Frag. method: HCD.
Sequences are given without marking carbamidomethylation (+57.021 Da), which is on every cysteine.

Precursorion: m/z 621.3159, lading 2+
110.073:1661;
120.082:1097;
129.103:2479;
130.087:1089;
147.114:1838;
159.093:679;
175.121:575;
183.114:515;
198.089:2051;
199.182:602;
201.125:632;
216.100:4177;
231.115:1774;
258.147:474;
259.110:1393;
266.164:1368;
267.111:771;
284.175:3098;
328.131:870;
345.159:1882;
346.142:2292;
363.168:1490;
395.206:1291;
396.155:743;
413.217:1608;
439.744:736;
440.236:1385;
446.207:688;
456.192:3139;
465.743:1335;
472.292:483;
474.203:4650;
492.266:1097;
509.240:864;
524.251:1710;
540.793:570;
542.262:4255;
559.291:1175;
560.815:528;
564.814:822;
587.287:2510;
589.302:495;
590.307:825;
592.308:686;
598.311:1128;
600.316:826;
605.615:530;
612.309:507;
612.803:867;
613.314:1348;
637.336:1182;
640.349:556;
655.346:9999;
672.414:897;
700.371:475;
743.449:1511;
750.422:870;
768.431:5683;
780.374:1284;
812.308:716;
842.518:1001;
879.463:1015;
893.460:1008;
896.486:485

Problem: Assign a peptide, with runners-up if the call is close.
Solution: [Gln->pyro-Glu]-QFSQILEEHK [99%]

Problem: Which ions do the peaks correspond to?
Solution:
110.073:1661 [imm H];
120.082:1097 [imm F];
129.103:2479 [y1-H2O];
130.087:1089 [y1-NH3];
147.114:1838 [y1];
159.093:679 [unknown];
175.121:575 [unknown];
183.114:515 [unknown];
198.089:2051 [internal SQ-H2O];
199.182:602 [unknown];
201.125:632 [unknown];
216.100:4177 [internal SQ];
231.115:1774 [a2];
258.147:474 [unknown];
259.110:1393 [b2];
266.164:1368 [y2-H2O];
267.111:771 [internal EH];
284.175:3098 [y2];
328.131:870 [b3-H2O];
345.159:1882 [internal FSQ-H2O];
346.142:2292 [b3];
363.168:1490 [internal FSQ];
395.206:1291 [y3-H2O];
396.155:743 [internal EEH];
413.217:1608 [y3];
439.744:736 [y7-H2O 2+];
440.236:1385 [y7-NH3 2+];
446.207:688 [a4];
456.192:3139 [b4-H2O];
465.743:1335 [unknown];
472.292:483 [unknown];
474.203:4650 [b4];
492.266:1097 [y8 2+];
509.240:864 [internal LEEH];
524.251:1710 [y4-H2O];
540.793:570 [unknown];
542.262:4255 [y4];
559.291:1175 [a5];
560.815:528 [unknown];
564.814:822 [unknown];
587.287:2510 [b5];
589.302:495 [unknown];
590.307:825 [unknown];
592.308:686 [unknown];
598.311:1128 [unknown];
600.316:826 [unknown];
605.615:530 [unknown];
612.309:507 [prec-H2O 2+];
612.803:867 [prec-NH3 2+];
613.314:1348 [unknown];
637.336:1182 [y5-H2O];
640.349:556 [unknown];
655.346:9999 [y5];
672.414:897 [unknown];
700.371:475 [b6];
743.449:1511 [unknown];
750.422:870 [y6-H2O];
768.431:5683 [y6];
780.374:1284 [unknown];
812.308:716 [unknown];
842.518:1001 [unknown];
879.463:1015 [y7-NH3];
893.460:1008 [unknown];
896.486:485 [y7]

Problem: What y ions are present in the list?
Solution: y1, y2, y3, y4, y5, y6, y7 and y8.